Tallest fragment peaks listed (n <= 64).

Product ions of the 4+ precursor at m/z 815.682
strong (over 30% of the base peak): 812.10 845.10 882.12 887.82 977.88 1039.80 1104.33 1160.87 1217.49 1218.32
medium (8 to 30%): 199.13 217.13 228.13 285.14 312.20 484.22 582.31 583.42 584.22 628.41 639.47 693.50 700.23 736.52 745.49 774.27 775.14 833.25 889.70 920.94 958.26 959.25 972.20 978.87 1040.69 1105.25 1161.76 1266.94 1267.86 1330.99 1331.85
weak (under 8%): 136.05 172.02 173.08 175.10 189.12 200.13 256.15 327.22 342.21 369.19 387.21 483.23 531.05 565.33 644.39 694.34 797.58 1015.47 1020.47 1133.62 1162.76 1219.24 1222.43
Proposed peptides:
1. ESIGNVQVLLEYHIAYLKEVEQLRMER (99%)
Formula: C145H235N39O44S | Matched intensity: 60% | Protein's organism: Mus musculus | Precursor neutral mass: 3258.699 Da | Order not shown by the fragments: E1-S2, Y16-L17, K18-E19, V20-E26
Peak assignments: Y immonium (136.05); y1 (175.10); a2 (189.12); b2-H2O (199.13); b2 (217.13); b3-H2O (312.20); b4-H2O (369.19); b4 (387.21); b5-H2O (483.23); b5-NH3 (484.22); y8(2+) (531.05); b6-H2O (582.31); y16(3+) (693.50); y17(3+) (736.52); y18(3+) (774.27); y12(2+) (797.58); y19(3+) (812.10); y13(2+) (833.25); y20(3+) (845.10); y21(3+) (887.82); y14(2+) (889.70); y22(3+) (920.94); y15(2+) (958.26); b17(2+) (972.20); y24(3+) (977.88); y25(3+) (1015.47); y16(2+) (1039.80); y17(2+) (1104.33); y18(2+) (1160.87); y19(2+) (1217.49); y20(2+) (1266.94); y21(2+) (1330.99)

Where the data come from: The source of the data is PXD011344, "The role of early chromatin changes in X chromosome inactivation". Organism of origin: Mus musculus. The sample: strain: TX1072 female embryonic stem cell line or derived clone; material: embryonic stem cell nuclear extract; extract: anti-FLAG immunoprecipitation, on-bead digest. Digestion enzyme: trypsin. The spectra come from Orbitrap Fusion, and fragmentation was by HCD. Fragment masses are of low resolution, good to about 0.5 m/z.